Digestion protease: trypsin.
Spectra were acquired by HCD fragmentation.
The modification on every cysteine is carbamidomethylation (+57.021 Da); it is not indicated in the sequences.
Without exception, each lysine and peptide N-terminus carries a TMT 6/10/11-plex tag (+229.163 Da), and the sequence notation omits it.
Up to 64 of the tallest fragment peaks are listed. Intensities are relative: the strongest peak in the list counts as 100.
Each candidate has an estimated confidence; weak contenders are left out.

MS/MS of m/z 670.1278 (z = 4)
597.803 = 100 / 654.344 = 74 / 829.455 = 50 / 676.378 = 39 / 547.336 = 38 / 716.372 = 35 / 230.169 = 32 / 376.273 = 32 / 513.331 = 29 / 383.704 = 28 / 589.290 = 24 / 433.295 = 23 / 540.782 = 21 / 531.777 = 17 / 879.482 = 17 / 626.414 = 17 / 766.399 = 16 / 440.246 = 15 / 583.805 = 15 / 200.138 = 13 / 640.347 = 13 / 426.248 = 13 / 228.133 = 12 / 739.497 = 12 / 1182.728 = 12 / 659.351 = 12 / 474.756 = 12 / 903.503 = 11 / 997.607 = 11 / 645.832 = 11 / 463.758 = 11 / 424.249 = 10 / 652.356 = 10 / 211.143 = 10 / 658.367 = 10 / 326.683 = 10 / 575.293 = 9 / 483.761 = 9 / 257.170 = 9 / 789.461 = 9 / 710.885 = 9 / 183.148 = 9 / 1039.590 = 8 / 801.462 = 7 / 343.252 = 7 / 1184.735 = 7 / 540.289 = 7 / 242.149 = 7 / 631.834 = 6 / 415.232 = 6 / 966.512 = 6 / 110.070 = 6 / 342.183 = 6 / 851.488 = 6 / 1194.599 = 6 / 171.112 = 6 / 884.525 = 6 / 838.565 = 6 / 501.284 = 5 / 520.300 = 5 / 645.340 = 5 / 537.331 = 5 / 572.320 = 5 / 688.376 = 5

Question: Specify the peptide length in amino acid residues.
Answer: Number of residues: 21.

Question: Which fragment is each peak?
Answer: [(110.070, "imm. H"), (171.112, "int(IG)"), (200.138, "int(NI-CO)"), (228.133, "int(NI)"), (230.169, "tag ion"), (242.149, "int(IGA)"), (326.683, "b4++"), (376.273, "y1"), (383.704, "b5++"), (424.249, "b2"), (433.295, "y2"), (440.246, "b6++"), (474.756, "b7-H2O++"), (483.761, "b7++"), (531.777, "b8-H2O++"), (537.331, "b3"), (540.782, "b8++"), (547.336, "y3"), (589.290, "b9-NH3++"), (597.803, "b9++"), (645.340, "b10-H2O++"), (645.832, "b10-NH3++"), (652.356, "b4"), (654.344, "b10++"), (658.367, "y4-H2O"), (659.351, "y4-NH3"), (676.378, "y4"), (710.885, "b11++"), (766.399, "b5"), (789.461, "y5"), (851.488, "a6"), (879.482, "b6"), (903.503, "y6"), (966.512, "b7"), (1194.599, "b9")]

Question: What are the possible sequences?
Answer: GHLDNISNNLLIGAINIENGK (confidence 99%)

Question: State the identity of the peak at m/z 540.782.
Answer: m/z 540.782 corresponds to b8++, i.e. the first 8 residues (GHLDNISN), charge 2+.